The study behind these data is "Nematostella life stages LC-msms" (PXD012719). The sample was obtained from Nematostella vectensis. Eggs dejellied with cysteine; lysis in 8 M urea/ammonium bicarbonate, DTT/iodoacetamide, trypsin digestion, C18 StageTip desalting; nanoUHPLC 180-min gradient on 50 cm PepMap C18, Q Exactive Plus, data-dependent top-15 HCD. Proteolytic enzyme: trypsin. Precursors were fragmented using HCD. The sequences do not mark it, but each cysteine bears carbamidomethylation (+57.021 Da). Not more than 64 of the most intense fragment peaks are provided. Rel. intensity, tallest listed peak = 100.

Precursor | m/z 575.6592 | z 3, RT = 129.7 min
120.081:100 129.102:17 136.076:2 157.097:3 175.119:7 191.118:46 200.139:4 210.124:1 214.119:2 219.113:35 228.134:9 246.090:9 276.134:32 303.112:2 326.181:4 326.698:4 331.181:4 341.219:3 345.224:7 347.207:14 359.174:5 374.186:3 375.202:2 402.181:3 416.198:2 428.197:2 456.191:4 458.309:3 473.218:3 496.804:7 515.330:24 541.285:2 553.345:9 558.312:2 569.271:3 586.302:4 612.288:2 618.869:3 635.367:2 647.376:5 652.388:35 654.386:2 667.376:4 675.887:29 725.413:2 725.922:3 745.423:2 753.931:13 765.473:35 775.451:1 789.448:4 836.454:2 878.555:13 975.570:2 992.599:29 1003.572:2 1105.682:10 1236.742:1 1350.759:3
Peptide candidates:
* FAGVGGMINILHGLGLR [confident, 99%]
Molecular formula: C78H129N23O19S; Calculated monoisotopic mass: 1723.9556 Da; Error: +0.1 ppm; Matched intensity: 91%; Bond coverage: 15 of 16; Source protein: Uncharacterized protein (NEMVEDRAFT_v1g235305, A7SDG1); Location: 128-144
Identified fragments:
120.081 100 immonium F
129.102 17 int GV-CO
136.076 2 ?
157.097 3 int GV
175.119 7 y1
191.118 46 a2
200.139 4 int IN-CO
210.124 1 ?
214.119 2 int GVG
219.113 35 b2
228.134 9 int IN
246.090 9 int GGM
276.134 32 b3
303.112 2 ?
326.181 4 ?
326.698 4 y6²⁺
331.181 4 ?
341.219 3 int INI
345.224 7 y3
347.207 14 a4
359.174 5 int MIN
374.186 3 ?
375.202 2 b4
402.181 3 ?
416.198 2 int GMIN
428.197 2 ?
456.191 4 ?
458.309 3 y4
473.218 3 ?
496.804 7 y9²⁺
515.330 24 y5
541.285 2 ?
553.345 9 y10²⁺
558.312 2 ?
569.271 3 ?
586.302 4 ?
612.288 2 ?
618.869 3 y11²⁺
635.367 2 y6-NH3
647.376 5 y12²⁺
652.388 35 y6
654.386 2 ?
667.376 4 y13-NH3²⁺
675.887 29 y13²⁺
725.413 2 ?
725.922 3 ?
745.423 2 y15-NH3²⁺
753.931 13 y15²⁺
765.473 35 y7
775.451 1 ?
789.448 4 y16²⁺
836.454 2 ?
878.555 13 y8
975.570 2 y9-NH3
992.599 29 y9
1003.572 2 ?
1105.682 10 y10
1236.742 1 ?
1350.759 3 y13